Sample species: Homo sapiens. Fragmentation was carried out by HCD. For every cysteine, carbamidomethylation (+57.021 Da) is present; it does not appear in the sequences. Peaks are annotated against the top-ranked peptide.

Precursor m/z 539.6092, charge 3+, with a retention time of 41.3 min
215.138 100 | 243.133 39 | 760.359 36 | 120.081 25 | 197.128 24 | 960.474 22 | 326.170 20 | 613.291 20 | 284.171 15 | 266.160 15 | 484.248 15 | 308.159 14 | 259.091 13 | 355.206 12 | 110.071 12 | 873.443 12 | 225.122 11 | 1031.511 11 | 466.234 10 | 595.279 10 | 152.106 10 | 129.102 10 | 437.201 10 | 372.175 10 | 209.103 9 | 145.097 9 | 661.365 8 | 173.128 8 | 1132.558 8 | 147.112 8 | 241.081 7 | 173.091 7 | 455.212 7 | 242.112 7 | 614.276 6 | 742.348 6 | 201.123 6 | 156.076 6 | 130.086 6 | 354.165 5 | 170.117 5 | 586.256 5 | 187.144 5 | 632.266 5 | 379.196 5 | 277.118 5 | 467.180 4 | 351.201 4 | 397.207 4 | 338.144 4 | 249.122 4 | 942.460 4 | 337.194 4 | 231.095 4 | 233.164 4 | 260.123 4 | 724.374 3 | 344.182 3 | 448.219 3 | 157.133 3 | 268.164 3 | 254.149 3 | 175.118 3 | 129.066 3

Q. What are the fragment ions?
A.
mz,ion
110.071,imm H
120.081,imm F
129.102,y1-H2O
130.086,y1-NH3
145.097,internal TA-CO
147.112,y1
173.091,internal TA
173.128,internal SL-CO
201.123,internal SL
209.103,internal AH
215.138,a2
225.122,b2-H2O
231.095,internal EE-CO
241.081,internal EE-H2O
242.112,internal TAS-H2O
243.133,b2
249.122,internal FE-CO
259.091,internal EE
260.123,internal TAS
266.160,y2-H2O
277.118,internal FE
284.171,y2
337.194,y3-H2O
338.144,internal EAH
344.182,a3
354.165,b3-H2O
355.206,y3
372.175,b3
484.248,y4
595.279,y5-H2O
613.291,y5
742.348,y6-H2O
760.359,y6
873.443,y7
942.460,y8-H2O
960.474,y8
1031.511,y9
1132.558,y10

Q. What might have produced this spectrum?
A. LEELTASLFEEAHK (high, 99%)

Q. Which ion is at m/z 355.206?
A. m/z 355.206 is y3: the last 3 residues (AHK), charge 1+.

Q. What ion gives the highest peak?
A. m/z 215.138 is labelled a2, which refers to the first 2 residues (LE), charge 1+, minus CO.